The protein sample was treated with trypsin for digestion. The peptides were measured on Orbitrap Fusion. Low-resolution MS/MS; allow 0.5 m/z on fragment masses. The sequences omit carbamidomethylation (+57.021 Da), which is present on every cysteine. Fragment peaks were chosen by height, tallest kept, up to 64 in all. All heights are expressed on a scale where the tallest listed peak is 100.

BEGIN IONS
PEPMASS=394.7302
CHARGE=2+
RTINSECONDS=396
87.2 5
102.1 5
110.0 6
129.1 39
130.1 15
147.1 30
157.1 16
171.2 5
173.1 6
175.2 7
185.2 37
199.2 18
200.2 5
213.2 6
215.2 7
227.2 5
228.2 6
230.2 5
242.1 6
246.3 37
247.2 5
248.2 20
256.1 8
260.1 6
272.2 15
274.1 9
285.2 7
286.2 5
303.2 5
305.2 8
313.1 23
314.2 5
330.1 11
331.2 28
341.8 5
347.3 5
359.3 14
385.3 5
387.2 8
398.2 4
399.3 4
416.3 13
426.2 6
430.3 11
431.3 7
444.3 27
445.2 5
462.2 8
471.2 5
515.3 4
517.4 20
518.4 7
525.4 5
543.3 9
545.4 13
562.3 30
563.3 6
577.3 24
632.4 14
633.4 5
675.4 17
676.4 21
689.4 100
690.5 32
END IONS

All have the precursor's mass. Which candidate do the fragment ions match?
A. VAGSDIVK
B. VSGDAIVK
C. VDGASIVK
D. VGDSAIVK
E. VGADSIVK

D; VGDSAIVK.

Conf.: near certain
Matched peaks: 129.1 (a2); 147.1 (y1); 157.1 (b2); 228.2 (y2-H2O); 246.3 (y2); 272.2 (b3); 331.2 (a4); 359.3 (y3); 430.3 (b5 or y4); 515.3 (a6); 517.4 (y5); 518.4 (y5 M+1); 525.4 (b6-H2O); 543.3 (b6); 632.4 (y6); 633.4 (y6 M+1); 689.4 (y7); 690.5 (y7 M+1)